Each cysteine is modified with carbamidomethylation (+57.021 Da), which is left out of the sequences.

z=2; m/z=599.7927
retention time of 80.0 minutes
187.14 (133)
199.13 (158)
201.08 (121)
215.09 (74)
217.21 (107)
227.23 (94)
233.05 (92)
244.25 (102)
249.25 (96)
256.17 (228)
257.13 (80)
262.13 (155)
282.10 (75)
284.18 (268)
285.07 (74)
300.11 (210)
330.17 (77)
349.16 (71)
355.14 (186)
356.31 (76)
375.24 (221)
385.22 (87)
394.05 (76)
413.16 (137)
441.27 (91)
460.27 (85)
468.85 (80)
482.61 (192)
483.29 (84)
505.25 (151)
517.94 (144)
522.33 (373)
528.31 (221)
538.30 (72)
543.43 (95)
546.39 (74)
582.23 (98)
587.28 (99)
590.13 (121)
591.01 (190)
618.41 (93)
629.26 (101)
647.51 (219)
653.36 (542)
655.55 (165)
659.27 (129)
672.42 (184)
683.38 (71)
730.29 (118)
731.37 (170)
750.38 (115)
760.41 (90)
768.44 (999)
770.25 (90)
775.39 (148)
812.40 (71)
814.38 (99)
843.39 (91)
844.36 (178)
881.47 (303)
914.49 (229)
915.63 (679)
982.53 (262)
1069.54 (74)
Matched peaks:
m/z 199.13: b2-H2O
m/z 217.21: b2
m/z 262.13: y2
m/z 300.11: b3-H2O
m/z 375.24: y3
m/z 413.16: b4-H2O
m/z 441.27: y7²⁺
m/z 505.25: y4-NH3
m/z 522.33: y4
m/z 528.31: b5-H2O
m/z 546.39: b5
m/z 591.01: p-H2O²⁺
m/z 653.36: y5
m/z 659.27: b6-H2O
m/z 750.38: y6-H2O
m/z 768.44: y6
m/z 881.47: y7
m/z 982.53: y8
m/z 1069.54: y9
Possible peptides: {"ESTLDMFLSR": 0.99}
Chemical formula: C51H83N13O18S
Intensity explained: 43%
Bonds covered: 8 of 9
Protein match: tRNA (32-2'-O)-methyltransferase regulator THADA (Thada, A8C756)
Measured neutral mass: 1197.571 Da

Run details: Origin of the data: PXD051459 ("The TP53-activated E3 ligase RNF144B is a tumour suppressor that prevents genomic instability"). organism=Mus musculus. enzyme=trypsin. Mass spectrometer: Orbitrap Eclipse. Fragmentation method: HCD. MS2 resolution: low (0.5 m/z tolerance).